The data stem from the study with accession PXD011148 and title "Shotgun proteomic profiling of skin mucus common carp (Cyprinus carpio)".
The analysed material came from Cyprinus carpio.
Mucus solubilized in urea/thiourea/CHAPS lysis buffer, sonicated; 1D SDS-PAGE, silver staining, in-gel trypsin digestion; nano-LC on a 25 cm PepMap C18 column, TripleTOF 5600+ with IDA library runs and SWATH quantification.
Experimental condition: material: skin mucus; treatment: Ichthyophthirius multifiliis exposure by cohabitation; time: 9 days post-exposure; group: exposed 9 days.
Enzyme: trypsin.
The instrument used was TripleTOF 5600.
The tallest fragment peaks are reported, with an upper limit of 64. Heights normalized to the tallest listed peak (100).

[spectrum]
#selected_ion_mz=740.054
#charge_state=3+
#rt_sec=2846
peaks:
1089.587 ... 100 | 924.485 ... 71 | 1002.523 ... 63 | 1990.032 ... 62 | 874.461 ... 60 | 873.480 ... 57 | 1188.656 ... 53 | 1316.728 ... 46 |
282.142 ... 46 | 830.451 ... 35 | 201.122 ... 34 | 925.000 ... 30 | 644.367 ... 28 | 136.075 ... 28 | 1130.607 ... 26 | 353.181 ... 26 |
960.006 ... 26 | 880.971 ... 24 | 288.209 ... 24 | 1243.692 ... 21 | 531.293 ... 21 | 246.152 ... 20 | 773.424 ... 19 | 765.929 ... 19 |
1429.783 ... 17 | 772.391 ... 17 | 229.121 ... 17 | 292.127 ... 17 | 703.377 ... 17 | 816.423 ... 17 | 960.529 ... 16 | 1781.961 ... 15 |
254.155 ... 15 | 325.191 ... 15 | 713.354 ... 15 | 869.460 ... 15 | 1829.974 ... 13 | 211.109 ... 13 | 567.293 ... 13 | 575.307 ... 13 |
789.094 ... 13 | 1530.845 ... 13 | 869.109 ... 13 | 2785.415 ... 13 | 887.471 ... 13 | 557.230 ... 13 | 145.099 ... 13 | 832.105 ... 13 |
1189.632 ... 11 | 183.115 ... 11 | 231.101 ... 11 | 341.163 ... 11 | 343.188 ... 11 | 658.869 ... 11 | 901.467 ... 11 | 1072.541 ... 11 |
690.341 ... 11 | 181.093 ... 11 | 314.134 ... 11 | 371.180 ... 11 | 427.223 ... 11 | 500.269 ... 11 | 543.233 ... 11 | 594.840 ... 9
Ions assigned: 288.21 [y2 +LR]; 531.29 [y4 +NE]; 644.37 [y5 +I]; 773.42 [y6 +E]; 874.46 [y7 +T]; 1089.59 [y9 +SK]; 1188.66 [y10 +V]; 594.84 [y10(2+)]; 1316.73 [y11 +Q]; 658.87 [y11(2+)]; 1429.78 [y12 +L]; 1530.85 [y13 +T]; 765.93 [y13(2+)]; 830.45 [y14(2+) +E]; 880.97 [y15(2+) +T]; 924.49 [y16(2+) +S]; 960.01 [y17(2+) +A]; 1990.03 [y18 +A]; 229.12 [b2 +EV]; 901.47 [b17(2+)]; 1829.97 [y16-H2O]; 211.11 [b2-H2O]; 282.14 [b3-H2O]; 353.18 [b4-H2O]; 201.12 [a2]
Peptide: EVAASTETLQVSKTEINELR
Posterior probability: 0.99
Theoretical neutral mass: 2217.1489 Da
Precursor neutral mass: 2217.140 Da